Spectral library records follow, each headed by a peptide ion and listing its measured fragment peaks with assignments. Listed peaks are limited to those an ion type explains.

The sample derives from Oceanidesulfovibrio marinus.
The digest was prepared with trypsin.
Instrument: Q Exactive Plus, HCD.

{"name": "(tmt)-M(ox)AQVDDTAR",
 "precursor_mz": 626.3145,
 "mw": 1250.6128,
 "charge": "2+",
 "mz_values": [158.092, 175.119, 229.129, 230.170, 347.203, 462.229, 512.301, 576.298, 594.314, 617.306, 726.398, 790.397, 841.423, 875.421, 905.421, 942.474],
 "intensity_values": [1, 8, 2, 5, 14, 8, 1, 1, 100, 2, 5, 1, 7, 3, 2, 1],
 "ion": ["y1-NH3", "y1", "y2-NH3", "tag ion", "y3", "y4", "b3-CH4SO", "b3", "precursor-CH4SO++", "precursor-H2O++", "b5-CH4SO", "b5", "b6-CH4SO", "y8", "b6", "b7-CH4SO"]}
Reliability: 99%

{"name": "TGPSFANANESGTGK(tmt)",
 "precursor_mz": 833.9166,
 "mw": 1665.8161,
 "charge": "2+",
 "mz_values": [120.081, 157.097, 167.081, 185.092, 224.103, 230.170, 238.119, 242.113, 256.129, 314.149, 325.150, 332.160, 333.155, 343.158, 371.170, 376.275, 403.197, 433.297, 462.234, 472.219, 490.228, 517.241, 533.272, 534.345, 543.256, 561.266, 588.279, 591.366, 657.299, 658.283, 678.398, 729.324, 754.881, 789.430, 807.441, 824.908, 825.416, 904.459, 921.483, 992.520, 1089.539, 1106.564, 1160.578, 1177.601, 1324.668, 1411.703],
 "intensity_values": [9, 11, 13, 14, 12, 15, 8, 8, 7, 12, 25, 11, 6, 9, 6, 19, 9, 48, 9, 28, 7, 7, 7, 22, 27, 11, 6, 63, 6, 15, 100, 9, 27, 12, 42, 6, 8, 9, 78, 54, 10, 66, 7, 54, 13, 6],
 "ion": ["Imm-F", "int PS-CO", "int PS-H2O", "int PS", "int GPS-H2O", "tag ion", "b3-H2O", "int GPS", "b3", "int PSF-H2O", "b4-H2O", "int PSF", "int FAN", "b4", "int ANAN", "y1", "int PSFA", "y2", "a5", "b5-H2O", "b5", "int PSFAN", "a6", "y3", "b6-H2O", "b6", "int PSFANA", "y4", "b7-H2O", "b7-NH3", "y5", "b8-NH3", "y13++", "y6-H2O", "y6", "precursor-H2O++", "precursor-H2O++ isotope", "y7-NH3", "y7", "y8", "y9-NH3", "y9", "y10-NH3", "y10", "y11", "y12"]}
Reliability: 99%

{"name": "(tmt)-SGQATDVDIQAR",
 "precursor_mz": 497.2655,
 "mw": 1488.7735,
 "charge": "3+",
 "mz_values": [112.087, 158.092, 175.119, 229.130, 230.170, 246.155, 374.215, 474.285, 487.298, 502.281, 545.323, 573.319, 602.325, 701.393, 789.394, 816.421, 917.471],
 "intensity_values": [11, 20, 91, 11, 39, 14, 38, 15, 69, 98, 15, 55, 100, 32, 51, 37, 12],
 "ion": ["Imm-R-NH3", "y1-NH3", "y1", "y2-NH3", "tag ion", "y2", "y3", "a3", "y4", "b3", "a4", "b4", "y5", "y6", "b6", "y7", "y8"]}
Reliability: 99%